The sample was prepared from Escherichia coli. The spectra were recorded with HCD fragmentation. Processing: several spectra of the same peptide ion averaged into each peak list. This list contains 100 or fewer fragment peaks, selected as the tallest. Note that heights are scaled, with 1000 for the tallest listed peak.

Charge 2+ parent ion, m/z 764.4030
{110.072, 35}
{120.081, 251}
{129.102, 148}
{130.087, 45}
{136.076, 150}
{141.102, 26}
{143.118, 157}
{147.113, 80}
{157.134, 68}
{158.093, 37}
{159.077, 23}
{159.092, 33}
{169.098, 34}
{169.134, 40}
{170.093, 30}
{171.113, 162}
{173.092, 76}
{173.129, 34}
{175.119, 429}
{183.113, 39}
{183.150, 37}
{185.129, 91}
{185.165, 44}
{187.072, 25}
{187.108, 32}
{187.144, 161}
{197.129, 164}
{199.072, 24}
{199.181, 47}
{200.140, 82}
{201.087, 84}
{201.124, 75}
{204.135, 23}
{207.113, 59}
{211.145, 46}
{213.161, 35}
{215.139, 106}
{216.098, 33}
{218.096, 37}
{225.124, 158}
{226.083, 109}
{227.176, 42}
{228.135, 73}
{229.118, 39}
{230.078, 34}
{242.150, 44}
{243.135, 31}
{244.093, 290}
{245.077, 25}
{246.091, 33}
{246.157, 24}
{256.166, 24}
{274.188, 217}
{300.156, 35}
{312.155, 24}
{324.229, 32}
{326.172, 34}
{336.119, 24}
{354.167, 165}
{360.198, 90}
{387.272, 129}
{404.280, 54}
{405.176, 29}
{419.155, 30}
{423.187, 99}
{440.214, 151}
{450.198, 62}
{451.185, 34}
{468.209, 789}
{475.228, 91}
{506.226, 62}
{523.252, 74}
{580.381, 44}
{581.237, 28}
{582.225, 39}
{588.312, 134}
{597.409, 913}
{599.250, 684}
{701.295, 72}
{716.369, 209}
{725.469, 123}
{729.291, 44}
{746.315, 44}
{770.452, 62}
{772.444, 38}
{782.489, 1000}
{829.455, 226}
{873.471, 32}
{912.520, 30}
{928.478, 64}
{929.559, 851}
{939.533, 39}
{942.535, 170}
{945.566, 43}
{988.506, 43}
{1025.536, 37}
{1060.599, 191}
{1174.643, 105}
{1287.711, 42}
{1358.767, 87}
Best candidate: Q[Gln->pyro-Glu]LENMFGQPLLVR
Confidence in the match: 99%
From protein: HTH-type transcriptional regulator ArgP (argP, P0A8S1)
Residues: 41-53
Residues the ladder does not order: Q1-L2, P9-L10
Identified fragments:
175.119  y_1
274.188  y_2
387.272  y_3
597.409  y_5
725.469  y_6
782.489  y_7
929.559  y_8
1060.599  y_9
1174.643  y_10
225.124  b_2
354.167  b_3
468.209  b_4
599.250  b_5
746.315  b_6
158.093  y_1-NH3
580.381  y_5-NH3
207.113  b_2-H2O
450.198  b_4-H2O
451.185  b_4-NH3
581.237  b_5-H2O
582.225  b_5-NH3
729.291  b_6-NH3
197.129  a_2
326.172  a_3
440.214  a_4
183.150  int PL-CO
185.165  int LV-CO
199.181  int LL-CO
211.145  int PL
213.161  int LV
215.139  int LE-CO
216.098  int EN-CO
218.096  int NM-CO
226.083  int EN-H2O
227.176  int LL
243.135  int LE
244.093  int EN
246.091  int NM
324.229  int PLL
120.081  immonium F